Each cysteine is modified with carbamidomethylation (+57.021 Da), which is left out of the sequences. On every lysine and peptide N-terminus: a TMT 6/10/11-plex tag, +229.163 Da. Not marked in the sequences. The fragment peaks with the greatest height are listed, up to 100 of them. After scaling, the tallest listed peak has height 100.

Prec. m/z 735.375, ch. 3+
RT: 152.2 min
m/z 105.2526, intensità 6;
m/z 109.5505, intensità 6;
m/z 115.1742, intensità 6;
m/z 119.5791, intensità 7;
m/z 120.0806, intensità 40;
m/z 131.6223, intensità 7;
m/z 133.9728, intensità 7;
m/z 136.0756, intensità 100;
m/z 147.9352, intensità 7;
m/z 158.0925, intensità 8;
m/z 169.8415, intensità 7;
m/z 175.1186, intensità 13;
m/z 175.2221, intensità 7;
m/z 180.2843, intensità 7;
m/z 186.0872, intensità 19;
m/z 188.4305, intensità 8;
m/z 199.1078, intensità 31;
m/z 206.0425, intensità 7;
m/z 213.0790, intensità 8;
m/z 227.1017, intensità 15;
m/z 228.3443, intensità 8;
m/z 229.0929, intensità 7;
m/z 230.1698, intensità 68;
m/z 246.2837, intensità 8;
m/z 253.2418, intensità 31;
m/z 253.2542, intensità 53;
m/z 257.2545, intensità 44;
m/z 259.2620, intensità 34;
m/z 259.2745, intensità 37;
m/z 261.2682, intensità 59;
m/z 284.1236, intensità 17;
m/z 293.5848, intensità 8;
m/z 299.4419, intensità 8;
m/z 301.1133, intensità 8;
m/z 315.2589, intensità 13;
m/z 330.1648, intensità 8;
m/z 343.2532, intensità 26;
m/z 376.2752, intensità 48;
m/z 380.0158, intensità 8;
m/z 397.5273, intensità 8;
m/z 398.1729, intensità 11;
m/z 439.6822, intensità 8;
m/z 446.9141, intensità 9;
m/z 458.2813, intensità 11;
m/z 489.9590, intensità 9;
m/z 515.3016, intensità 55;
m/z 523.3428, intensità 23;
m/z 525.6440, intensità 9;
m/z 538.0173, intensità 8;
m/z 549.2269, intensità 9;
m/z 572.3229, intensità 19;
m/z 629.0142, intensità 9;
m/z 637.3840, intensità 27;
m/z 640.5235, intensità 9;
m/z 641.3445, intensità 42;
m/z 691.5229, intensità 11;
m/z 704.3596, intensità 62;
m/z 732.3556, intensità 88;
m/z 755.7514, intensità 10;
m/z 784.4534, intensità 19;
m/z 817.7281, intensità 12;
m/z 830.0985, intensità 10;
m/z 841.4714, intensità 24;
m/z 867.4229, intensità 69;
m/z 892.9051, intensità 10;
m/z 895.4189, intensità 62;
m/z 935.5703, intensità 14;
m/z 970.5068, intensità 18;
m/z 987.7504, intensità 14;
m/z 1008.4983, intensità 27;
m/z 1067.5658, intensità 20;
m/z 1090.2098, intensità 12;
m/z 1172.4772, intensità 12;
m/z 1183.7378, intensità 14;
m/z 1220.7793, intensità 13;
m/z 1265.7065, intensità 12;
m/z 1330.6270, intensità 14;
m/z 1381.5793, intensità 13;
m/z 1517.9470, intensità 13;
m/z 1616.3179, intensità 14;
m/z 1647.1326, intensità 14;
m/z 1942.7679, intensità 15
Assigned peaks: 376.2752 [y1 +K], 523.3428 [y2 +F], 637.3840 [y3 +N], 784.4534 [y4 +F], 841.4714 [y5 +G], 1067.5658 [y7 +PE], 343.2532 [b1 +I], 515.3016 [b3 +GD], 572.3229 [b4 +G], 732.3556 [b5 +C], 895.4189 [b6 +Y], 1008.4983 [b7 +I], 315.2589 [a1], 704.3596 [a5], 867.4229 [a6], 284.1236 [internal PEG], 120.0806 [F immonium], 136.0756 [Y immonium], 230.1698 [tag ion]
Best match: IGDGCYIEPEGFNFK [very high]
Modifications: only the fixed ones | Formula: C95[13C]8H152N20[15N]2O29S | Theoretical neutral mass: 2203.1025 Da | Bonds covered: 12 of 14 | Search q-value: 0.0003 | Protein's organism: Mytilus galloprovincialis | Observed mass: 2203.103 Da | Order not fixed by the main ion series: G2-D3, P9-E10

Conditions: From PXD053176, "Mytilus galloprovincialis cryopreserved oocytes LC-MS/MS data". The sample was prepared from Mytilus galloprovincialis. Recorded for this sample: material: oocytes; multiplexed conditions: seawater control, DMSO 1.5 M, ethylene glycol 1.5 M, each cryoprotectant with flash freezing or monitored slow freezing; fraction: 4. Digestion protease: trypsin. Spectra from LTQ Orbitrap Elite.